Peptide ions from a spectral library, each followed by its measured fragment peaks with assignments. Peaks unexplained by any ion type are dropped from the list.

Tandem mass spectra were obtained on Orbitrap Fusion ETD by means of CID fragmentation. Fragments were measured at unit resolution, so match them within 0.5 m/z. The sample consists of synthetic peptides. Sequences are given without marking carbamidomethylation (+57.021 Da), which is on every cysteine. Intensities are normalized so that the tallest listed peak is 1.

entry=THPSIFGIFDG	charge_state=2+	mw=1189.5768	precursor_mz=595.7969
Mass	Relative	Annotation
191.16	0.08	y2
320.05	0.05	y3-H2O
338.10	0.38	y3
427.41	0.16	b8²⁺
500.97	0.28	b9²⁺
508.17	0.10	y5
518.26	0.09	b5-H2O
519.39	0.04	b5-H2O+i
536.27	0.17	b5
537.25	0.05	b5+i
558.29	0.51	b10²⁺
586.99	0.23	p-H2O²⁺
655.32	0.15	y6
656.32	0.05	y6+i
683.39	0.12	b6
684.40	0.05	b6+i
740.42	0.07	b7
741.37	0.04	b7+i
853.44	1.00	b8
854.47	0.48	b8+i
855.45	0.11	y8
952.44	0.08	y9
953.49	0.03	y9+i
1000.51	0.26	b9
1001.49	0.17	b9+i
//
Assignment confidence: almost certain

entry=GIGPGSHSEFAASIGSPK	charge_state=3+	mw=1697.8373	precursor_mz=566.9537
Mass	Relative	Annotation
244.16	0.04	y2
331.20	0.09	y3
370.20	0.03	y4-H2O
388.26	0.13	y4
389.30	0.02	y4+i
439.34	0.03	y9²⁺
501.26	0.05	y5
510.50	0.22	y16³⁺
520.85	0.11	b11²⁺
556.40	0.15	b12²⁺
588.38	0.11	y6
589.38	0.02	y6+i
599.79	0.04	b13²⁺
647.47	0.10	b14-H2O²⁺
656.49	0.09	b14²⁺
659.43	0.10	y7
660.42	0.03	y7+i
685.08	0.17	b15²⁺
728.51	0.03	b16²⁺
730.38	0.04	y8
736.55	0.14	y15²⁺
765.09	1.00	y16²⁺
877.49	0.02	y9
//
Assignment confidence: almost certain

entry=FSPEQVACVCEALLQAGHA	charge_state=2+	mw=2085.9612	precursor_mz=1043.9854
Mass	Relative	Annotation
355.16	0.10	y4
596.36	0.09	y6
688.30	0.11	b6
780.42	0.13	y8
919.31	0.14	b8
927.11	1.00	y17²⁺
970.65	0.10	y18²⁺
1018.49	0.19	b9
1019.51	0.09	b9+i
1034.74	0.55	p-H2O²⁺
1069.51	0.32	y10
1070.55	0.11	y10+i
1168.55	0.17	y11
1328.59	0.27	y12
1329.67	0.11	y12+i
1399.58	0.54	y13
1400.60	0.22	y13+i
1498.67	0.17	y14
//
Assignment confidence: almost certain

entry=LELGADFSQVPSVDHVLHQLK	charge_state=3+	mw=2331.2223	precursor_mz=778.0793
Mass	Relative	Annotation
637.05	0.21	y11²⁺
686.55	0.09	y12²⁺
697.76	1.00	y19³⁺
746.35	0.16	b7
750.57	0.24	y13²⁺
794.16	0.22	y14²⁺
867.67	0.26	y15²⁺
925.22	0.43	y16²⁺
960.78	0.20	y17²⁺
989.26	0.71	y18²⁺
1045.82	0.83	y19²⁺
1060.54	0.07	b10
//
Assignment confidence: almost certain